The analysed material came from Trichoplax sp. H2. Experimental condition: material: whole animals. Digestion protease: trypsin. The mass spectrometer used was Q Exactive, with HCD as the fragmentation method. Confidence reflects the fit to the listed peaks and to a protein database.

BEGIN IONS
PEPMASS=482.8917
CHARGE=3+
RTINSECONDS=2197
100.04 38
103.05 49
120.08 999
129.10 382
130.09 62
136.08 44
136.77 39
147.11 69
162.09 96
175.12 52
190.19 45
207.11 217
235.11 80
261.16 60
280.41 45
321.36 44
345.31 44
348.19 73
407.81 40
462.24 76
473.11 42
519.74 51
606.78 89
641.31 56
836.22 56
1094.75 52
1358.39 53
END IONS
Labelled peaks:
imm. F 120.08
y(1)-H2O 129.10
y(1)-NH3 130.09
y(1) 147.11
a(2) 207.11
b(2) 235.11
y(3) 261.16
y(4) 348.19
y(9)++ 462.24
y(10)++ 519.74
y(12)++ 606.78
y(13)-H2O++ 641.31
Suggested sequence: FSSSDSHHTISGGK (confidence 0.90)
Theoretical neutral mass: 1445.6535 Da
Mass error: -0.2 ppm
Explained intensity: 75%
Bonds covered: 6 of 13
Protein match: Peptidase M3A/M3B catalytic domain-containing protein (TRIADDRAFT_51263, B3RI46)
Neutral mass: 1445.653 Da
Order not shown by the fragments: F1-S2, S6-I10